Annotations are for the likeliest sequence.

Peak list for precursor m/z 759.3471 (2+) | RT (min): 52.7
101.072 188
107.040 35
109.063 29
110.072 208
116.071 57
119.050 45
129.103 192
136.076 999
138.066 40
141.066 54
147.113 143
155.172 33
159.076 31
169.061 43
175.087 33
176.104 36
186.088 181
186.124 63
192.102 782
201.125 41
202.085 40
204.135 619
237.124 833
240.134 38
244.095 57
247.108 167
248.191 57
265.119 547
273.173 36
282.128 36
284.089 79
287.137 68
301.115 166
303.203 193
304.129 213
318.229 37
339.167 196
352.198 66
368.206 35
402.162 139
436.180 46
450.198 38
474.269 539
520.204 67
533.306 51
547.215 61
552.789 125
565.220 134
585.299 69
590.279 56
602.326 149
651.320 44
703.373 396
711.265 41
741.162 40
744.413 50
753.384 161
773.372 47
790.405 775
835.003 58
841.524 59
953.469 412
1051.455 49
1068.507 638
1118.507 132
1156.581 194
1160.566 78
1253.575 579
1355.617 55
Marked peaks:
m/z 147.11: y1
m/z 204.14: y2
m/z 303.20: y3
m/z 474.27: y5
m/z 602.33: y6
m/z 703.37: y7
m/z 790.41: y8
m/z 953.47: y9
m/z 1068.51: y10
m/z 1253.58: y12
m/z 265.12: b2
m/z 450.20: b4
m/z 565.22: b5
m/z 129.10: y1-H2O
m/z 186.12: y2-H2O
m/z 585.30: y6-NH3
m/z 773.37: y8-NH3
m/z 247.11: b2-H2O
m/z 304.13: b3-H2O
m/z 547.22: b5-H2O
m/z 711.27: b6-NH3
m/z 237.12: a2
m/z 141.07: TG-H2O internal
m/z 159.08: TG internal
m/z 186.09: GQ internal
m/z 244.10: QD internal
m/z 287.14: TGQ internal
m/z 301.12: GQD internal
m/z 402.16: TGQD internal
m/z 101.07: Q immonium
m/z 136.08: Y immonium
ID: YTGQDYSTQGNVGK (prob. 99%)
Mods: none
Share of listed intensity explained: 73%
Bonds covered: 10 of 13
Precursor neutral mass: 1516.680 Da
Order taken from the database: Y1-T2, G3-Q4, G10-N11

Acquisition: Derived from Homo sapiens. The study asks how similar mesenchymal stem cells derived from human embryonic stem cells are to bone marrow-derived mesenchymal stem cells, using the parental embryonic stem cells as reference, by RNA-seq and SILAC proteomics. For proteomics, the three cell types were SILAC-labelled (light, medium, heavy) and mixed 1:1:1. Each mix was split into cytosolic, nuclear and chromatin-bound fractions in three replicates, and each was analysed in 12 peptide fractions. Recorded for this sample: material: cultured cells; method: SILAC triplex (light, medium, heavy), Q Exactive HCD DDA; mixed cell types: embryonic stem cells, embryonic stem cell-derived MSC, bone marrow-derived MSC; extract: cytosolic protein fraction; fraction: 4. Ion dissociation was performed by HCD.